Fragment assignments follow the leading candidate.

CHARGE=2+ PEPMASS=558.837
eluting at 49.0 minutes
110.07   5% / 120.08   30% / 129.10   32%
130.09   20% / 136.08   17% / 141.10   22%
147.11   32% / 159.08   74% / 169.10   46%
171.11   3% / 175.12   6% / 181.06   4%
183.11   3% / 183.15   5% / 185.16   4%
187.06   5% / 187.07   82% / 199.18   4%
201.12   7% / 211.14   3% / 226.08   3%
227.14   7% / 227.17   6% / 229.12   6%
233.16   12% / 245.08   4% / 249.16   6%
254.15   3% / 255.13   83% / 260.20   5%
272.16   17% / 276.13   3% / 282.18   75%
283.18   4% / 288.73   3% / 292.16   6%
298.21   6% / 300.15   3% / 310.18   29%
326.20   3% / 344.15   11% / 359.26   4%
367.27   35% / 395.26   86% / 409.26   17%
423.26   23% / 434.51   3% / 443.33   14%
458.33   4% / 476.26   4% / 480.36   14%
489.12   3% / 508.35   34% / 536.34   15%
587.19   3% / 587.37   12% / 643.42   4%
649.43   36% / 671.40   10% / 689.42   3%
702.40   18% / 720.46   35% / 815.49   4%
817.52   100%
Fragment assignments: y1 = 147.11, y2 = 310.18, y3 = 423.26, y4 = 536.34, y5 = 649.43, y6 = 720.46, y7 = 817.52, y7²⁺ = 409.26, b2 = 187.07, b3 = 300.15, y1-H2O = 129.10, y1-NH3 = 130.09, y2-H2O = 292.16, a2 = 159.08, a3 = 272.16, int(PA-CO) = 141.10, int(PA) = 169.10, int(LP-CO) = 183.15, int(LL-CO) = 199.18, int(LP) = 211.14, int(LL) = 227.17, int(ALP) = 282.18, int(ALL) = 298.21, int(LPAL) = 395.26, int(PALLI) = 508.35, imm(Y) = 136.08
Peptide: N[Deamidated]ALPALLIYK - very high, 99%
Formula: C54H89N11O14
Monoisotopic mass: 1115.6590 Da
Backbone bonds with an ion: 8 of 9
Source protein: Phosducin-like protein (PDCL, Q13371)
Location: 231-240
Protein's organism: Homo sapiens
Measured neutral mass: 1115.659 Da

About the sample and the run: The sample under study is from Homo sapiens. The digesting enzyme was trypsin. The fragmentation method was HCD.